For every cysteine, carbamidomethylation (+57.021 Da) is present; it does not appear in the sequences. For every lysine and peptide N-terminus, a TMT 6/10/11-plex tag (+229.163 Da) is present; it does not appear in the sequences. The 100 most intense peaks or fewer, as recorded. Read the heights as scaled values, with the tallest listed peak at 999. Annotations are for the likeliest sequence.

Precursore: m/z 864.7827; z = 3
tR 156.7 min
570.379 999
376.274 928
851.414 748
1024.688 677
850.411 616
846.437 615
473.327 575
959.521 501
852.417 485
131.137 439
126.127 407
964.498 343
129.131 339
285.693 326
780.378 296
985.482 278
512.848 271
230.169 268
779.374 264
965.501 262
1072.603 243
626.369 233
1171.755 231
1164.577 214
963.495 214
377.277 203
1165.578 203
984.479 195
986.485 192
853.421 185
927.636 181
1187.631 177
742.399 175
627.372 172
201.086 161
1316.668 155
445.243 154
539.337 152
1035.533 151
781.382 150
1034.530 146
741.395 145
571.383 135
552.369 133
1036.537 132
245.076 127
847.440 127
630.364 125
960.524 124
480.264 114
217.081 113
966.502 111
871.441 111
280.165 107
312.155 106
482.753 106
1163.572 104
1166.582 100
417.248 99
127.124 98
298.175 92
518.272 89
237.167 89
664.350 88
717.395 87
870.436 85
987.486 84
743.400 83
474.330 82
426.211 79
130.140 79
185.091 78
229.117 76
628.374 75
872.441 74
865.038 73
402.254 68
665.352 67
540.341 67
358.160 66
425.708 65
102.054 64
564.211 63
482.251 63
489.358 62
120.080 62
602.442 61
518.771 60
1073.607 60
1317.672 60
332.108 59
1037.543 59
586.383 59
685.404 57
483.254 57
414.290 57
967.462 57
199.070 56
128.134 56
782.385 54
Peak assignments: y1 376.27, y2 473.33, y2^2 237.17, y3 570.38, y3^2 285.69, y4 685.40, y8 1163.57, b2 414.29, b4 630.36, b5 717.40, b6 846.44, b7 959.52, b8 1072.60, b9 1187.63, b10 1316.67, y3-H2O 552.37, internal-SED 332.11, internal-IDE 358.16, imm. E 102.05, imm. F 120.08, intact tag 230.17, reporter 126.13, reporter 127.12, reporter 128.13, reporter 129.13, reporter 130.14, reporter 131.14, y1 M+1 377.28, y2 M+1 474.33, y3 M+1 571.38, b6 M+1 847.44, b7 M+1 960.52, b8 M+1 1073.61, b10 M+1 1317.67
Likeliest peptide: ALSESELIDELSEDFDPPK
Est. probability: 0.98
Mods: only the fixed ones | Elemental formula: C109[13C]8H184N22[15N]2O41 | Bonds covered: 13 of 18 | From protein: Calpastatin (CAST, A0ABI7WUM1) | Location: 447-465 | Precursor neutral mass: 2591.326 Da | Residues whose order the peaks leave open: A1-L2, S3-E4, S12-F15
Another precursor seems to contribute: TAFDDAIAELDTLNEDSYK, charge 3, m/z 863.77; its peaks: b2 402.25, y2 539.34, y3 626.37, b4 664.35, y4 741.40, b5 779.37, b6 850.41, y5 870.44, b7 963.50, y6 984.48, b8 1034.53

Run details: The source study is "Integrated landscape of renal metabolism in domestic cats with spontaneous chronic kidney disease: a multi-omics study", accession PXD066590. Sample source (organism): Felis catus. The digest was prepared with trypsin. The mass spectrometer used for acquisition was Orbitrap Fusion Lumos.